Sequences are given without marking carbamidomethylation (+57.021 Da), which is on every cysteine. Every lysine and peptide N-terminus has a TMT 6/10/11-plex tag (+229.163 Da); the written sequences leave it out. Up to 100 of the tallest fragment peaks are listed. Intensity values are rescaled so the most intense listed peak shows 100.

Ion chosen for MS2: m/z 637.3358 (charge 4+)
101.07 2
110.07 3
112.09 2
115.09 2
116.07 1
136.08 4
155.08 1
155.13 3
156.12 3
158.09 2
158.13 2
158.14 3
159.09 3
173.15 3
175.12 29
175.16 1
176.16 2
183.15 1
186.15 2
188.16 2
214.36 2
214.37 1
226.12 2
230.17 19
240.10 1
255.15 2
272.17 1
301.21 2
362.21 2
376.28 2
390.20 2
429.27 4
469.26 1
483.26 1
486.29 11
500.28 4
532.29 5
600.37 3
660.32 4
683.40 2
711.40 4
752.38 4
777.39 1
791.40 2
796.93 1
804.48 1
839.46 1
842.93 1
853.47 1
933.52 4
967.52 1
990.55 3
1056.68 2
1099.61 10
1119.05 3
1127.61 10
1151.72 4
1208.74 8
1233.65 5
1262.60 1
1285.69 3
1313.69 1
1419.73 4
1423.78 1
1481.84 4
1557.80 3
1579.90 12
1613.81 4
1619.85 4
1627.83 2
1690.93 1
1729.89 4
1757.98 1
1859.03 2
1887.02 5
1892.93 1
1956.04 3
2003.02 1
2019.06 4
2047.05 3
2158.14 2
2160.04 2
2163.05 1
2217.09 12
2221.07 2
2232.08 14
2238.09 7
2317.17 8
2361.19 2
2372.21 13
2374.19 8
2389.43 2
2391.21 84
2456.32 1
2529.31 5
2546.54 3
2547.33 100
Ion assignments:
* 175.12 = y1+
* 230.17 = whole tag
* 2372.21 = b14+
* 1127.61 = b6+
* 1099.61 = a6+
* 1233.65 = y8+
* 1887.02 = b10+
* 660.32 = y5+
* 1419.73 = y9+
* 933.52 = b4+
* 1613.81 = y11+
* 2019.06 = a11+
* 500.28 = y4+
* 110.07 = imm H
* 990.55 = b5+
* 2047.05 = b11+
* 1285.69 = a7+
* 159.09 = imm W
* 1859.03 = a10+
* 390.20 = b1+
* 112.09 = imm R-NH3
* 158.09 = y1-NH3+
* 362.21 = a1+
* 483.26 = y4-NH3+
* 804.48 = b3+
* 1313.69 = b7+
* 1757.98 = b9+
Plausible peptides:
1. CGKEGHWSKECPIDR, 0.99
Elemental formula: C101[13C]12H179N28[15N]3O31S2
Precursor mass error: +0.1 ppm
Bonds covered: 10 of 14
Organism: Homo sapiens
Precursor neutral mass: 2545.314 Da
Residues the ladder does not order: G2-K3, S8-K9, P12-D14

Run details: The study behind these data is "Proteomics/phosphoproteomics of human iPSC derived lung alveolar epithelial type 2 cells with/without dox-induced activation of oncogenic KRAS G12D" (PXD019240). The sample was obtained from Homo sapiens. The enzyme used for digestion was trypsin. These spectra were measured on Q Exactive HF-X. Fragment m/z values are singly charged equivalents where a charge could be assigned, and as recorded otherwise.